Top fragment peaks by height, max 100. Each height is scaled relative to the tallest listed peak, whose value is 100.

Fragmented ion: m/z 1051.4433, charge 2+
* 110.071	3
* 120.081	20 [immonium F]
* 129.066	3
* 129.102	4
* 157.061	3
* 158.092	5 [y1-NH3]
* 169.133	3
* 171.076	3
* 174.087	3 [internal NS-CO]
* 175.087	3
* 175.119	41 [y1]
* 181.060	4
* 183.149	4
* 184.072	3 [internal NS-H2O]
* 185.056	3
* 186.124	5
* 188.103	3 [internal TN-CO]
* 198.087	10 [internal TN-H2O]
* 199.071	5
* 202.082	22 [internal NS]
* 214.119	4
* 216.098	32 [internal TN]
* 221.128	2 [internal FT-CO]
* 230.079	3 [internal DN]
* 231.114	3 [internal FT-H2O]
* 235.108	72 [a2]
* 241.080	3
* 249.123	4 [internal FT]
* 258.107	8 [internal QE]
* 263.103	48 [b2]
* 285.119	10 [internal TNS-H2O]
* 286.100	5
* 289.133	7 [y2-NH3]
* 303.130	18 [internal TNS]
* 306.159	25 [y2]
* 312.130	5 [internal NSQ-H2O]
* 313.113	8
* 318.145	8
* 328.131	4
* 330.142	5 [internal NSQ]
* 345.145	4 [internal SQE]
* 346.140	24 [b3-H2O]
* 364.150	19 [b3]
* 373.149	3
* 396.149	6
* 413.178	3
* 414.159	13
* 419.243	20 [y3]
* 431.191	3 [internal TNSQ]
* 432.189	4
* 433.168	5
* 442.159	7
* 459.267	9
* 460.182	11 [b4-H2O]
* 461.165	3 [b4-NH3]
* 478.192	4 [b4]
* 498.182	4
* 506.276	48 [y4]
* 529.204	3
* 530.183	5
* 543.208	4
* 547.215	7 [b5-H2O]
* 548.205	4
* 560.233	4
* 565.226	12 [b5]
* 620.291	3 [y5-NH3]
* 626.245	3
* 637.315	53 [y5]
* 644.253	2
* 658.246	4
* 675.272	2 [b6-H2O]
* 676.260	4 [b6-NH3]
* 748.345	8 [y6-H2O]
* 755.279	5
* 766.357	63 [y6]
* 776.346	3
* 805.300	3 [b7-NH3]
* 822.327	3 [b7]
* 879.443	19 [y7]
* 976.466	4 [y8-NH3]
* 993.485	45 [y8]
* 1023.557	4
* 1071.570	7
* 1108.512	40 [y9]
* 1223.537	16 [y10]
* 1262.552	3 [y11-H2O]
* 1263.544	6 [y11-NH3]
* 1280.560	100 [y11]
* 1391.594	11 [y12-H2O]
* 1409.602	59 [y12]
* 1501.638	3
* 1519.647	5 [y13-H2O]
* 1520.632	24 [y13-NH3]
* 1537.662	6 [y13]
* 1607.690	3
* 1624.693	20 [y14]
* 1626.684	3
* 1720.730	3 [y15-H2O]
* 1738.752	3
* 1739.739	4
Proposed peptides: {"DFTNSQEGDDNIEMSLMR": "99%"}
Mods: none; Formula: C84H132N24O35S2; Calculated mass: 2100.8728 Da; Precursor mass error: -0.4 ppm; Measured neutral mass: 2100.872 Da; Residues whose order the peaks leave open: D1-F2

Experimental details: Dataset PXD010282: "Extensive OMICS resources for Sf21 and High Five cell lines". The study's record names Spodoptera frugiperda and Trichoplusia ni. Sample details: strain: Sf21; material: cells; extract: tryptic peptides, high pH reversed-phase prefractionated; method: MaxQuant Andromeda peak list, HCD FTMS. The digesting enzyme was trypsin. Processing: isotope clusters collapsed and converted to charge 1; other peaks left as measured.